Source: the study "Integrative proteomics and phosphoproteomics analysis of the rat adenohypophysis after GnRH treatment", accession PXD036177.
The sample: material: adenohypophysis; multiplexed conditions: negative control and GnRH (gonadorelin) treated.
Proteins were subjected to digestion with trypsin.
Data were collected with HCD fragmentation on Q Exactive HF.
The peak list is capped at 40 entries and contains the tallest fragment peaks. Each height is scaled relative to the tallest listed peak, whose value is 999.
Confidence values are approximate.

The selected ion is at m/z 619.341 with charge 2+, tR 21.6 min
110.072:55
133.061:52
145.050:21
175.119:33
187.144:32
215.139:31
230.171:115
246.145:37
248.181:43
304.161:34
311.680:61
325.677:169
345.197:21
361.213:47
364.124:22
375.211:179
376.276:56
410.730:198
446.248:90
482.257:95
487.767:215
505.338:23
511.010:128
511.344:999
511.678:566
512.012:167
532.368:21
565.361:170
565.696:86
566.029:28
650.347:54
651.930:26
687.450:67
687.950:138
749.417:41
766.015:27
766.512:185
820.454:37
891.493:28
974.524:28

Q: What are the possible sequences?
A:
1. (+229.16)-DHPAVAATLN: 99%

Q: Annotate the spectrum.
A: 110.072 -> Imm-H | 133.061 -> y1 | 230.171 -> cleaved tag | 246.145 -> y2 | 345.197 -> b1 | 375.211 -> b5++ | 410.730 -> b6++ | 446.248 -> b7++ | 482.257 -> b2 | 487.767 -> b8-H2O++ | 650.347 -> b4 | 749.417 -> b5 | 820.454 -> b6 | 891.493 -> b7 | 974.524 -> b8-H2O

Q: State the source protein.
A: Kinesin light chain 1 (Klc1, P37285), residues 292 to 301; the same sequence is also encoded elsewhere (other genes: 3).

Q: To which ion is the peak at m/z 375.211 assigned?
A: What appears at m/z 375.211 is b5++, namely the first 5 residues (DHPAV), charge 2+.